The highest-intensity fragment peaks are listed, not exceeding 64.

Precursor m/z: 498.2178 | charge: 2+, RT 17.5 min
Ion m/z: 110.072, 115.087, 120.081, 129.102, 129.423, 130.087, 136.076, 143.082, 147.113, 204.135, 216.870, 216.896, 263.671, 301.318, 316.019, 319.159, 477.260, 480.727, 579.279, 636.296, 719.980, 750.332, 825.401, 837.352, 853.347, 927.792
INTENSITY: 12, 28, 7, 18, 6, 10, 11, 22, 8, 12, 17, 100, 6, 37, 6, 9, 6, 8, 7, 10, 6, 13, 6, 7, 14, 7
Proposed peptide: AACNGPYDGK, probability 0.99
Mods: none | Protein: Glyoxalase domain-containing protein 4 (Glod4, Q9CPV4) | Protein positions: 43-52 | Neutral mass: 994.421 Da | Order not fixed by the main ion series: P6-Y7
Explained peaks: {"a_2": 115.087, "b_2": 143.082, "y_1-H2O": 129.102, "y_8": 853.347, "y_7": 750.332, "y_2": 204.135, "imm(Y)": 136.076, "y_1-NH3": 130.087, "y_6": 636.296, "y_3": 319.159, "y_1": 147.113, "y_5": 579.279}

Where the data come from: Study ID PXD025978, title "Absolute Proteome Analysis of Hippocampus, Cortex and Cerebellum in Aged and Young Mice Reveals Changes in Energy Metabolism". The sample was prepared from Mus musculus. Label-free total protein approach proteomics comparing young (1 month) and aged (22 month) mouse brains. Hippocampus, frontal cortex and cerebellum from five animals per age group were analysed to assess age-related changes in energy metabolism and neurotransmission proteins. Digestion protease: trypsin. Setup: Q Exactive HF, HCD.